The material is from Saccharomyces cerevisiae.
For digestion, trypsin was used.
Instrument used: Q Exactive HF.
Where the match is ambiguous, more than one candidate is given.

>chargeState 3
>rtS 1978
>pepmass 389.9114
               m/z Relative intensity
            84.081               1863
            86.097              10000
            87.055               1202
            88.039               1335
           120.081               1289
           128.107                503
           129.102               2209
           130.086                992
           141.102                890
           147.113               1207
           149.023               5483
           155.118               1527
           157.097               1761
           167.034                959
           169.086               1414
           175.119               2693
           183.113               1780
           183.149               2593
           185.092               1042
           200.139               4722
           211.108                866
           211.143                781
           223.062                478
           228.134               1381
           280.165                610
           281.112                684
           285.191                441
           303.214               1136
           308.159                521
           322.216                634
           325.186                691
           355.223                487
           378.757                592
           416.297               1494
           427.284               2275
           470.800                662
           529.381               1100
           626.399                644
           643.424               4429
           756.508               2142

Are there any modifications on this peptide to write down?
No modifications to list.

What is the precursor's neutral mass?
The neutral mass is 1166.712 Da, from (m/z − 1.00728) × 3.

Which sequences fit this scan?
NLSPINLLKR (prob. 0.99)

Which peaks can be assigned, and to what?
y1 at 175.119 | y2 at 303.214 | y3 at 416.297 | y4 at 529.381 | y5 at 643.424 | y5^2+ at 322.216 | y6 at 756.508 | y6^2+ at 378.757 | y7^2+ at 427.284 | y7^3+ at 285.191 | y8^2+ at 470.800 | b2 at 228.134 | y5-17 at 626.399 | b2-17 at 211.108 | a1 at 87.055 | a2 at 200.139 | int(SP-28) at 157.097 | int(PI-28) at 183.149 | int(SP) at 185.092 | int(PI) at 211.143 | int(PIN) at 325.186 | immonium K-17 at 84.081 | immonium L/I at 86.097